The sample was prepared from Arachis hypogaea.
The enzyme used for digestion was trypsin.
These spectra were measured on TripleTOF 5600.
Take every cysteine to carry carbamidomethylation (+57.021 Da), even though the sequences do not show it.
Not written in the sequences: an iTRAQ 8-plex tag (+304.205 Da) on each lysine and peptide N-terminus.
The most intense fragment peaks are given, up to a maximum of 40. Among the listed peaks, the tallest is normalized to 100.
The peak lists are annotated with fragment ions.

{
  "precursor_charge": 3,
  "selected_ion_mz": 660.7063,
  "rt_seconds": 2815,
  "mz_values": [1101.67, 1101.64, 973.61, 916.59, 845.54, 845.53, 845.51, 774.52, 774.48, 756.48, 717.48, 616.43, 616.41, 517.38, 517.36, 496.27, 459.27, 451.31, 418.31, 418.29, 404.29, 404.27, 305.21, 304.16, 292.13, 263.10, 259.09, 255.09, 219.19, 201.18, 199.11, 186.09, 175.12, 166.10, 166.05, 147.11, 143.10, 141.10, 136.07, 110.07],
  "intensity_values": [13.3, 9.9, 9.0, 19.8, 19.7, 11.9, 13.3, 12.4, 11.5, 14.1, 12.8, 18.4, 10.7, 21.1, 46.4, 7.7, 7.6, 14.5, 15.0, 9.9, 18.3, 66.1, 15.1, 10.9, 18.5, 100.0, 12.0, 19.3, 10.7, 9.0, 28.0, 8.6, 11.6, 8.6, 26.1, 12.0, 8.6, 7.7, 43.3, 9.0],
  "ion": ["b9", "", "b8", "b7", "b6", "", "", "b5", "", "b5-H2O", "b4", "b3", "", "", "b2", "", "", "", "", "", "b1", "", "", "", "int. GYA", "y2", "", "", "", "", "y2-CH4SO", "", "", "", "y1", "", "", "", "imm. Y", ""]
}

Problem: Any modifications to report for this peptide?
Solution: Yes. What should be reported: oxidation on M17.

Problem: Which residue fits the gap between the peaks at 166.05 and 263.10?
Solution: Peak-to-peak difference 97.05; matches proline (P), residue mass 97.05.

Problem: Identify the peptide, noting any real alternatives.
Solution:
- VLVTGAAGQIGYALVPM[Oxidation]: 0.99

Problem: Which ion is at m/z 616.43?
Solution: At m/z 616.43 the ion is b3, which denotes the first 3 residues (VLV), charge 1+.

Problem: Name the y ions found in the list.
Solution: y1 and y2.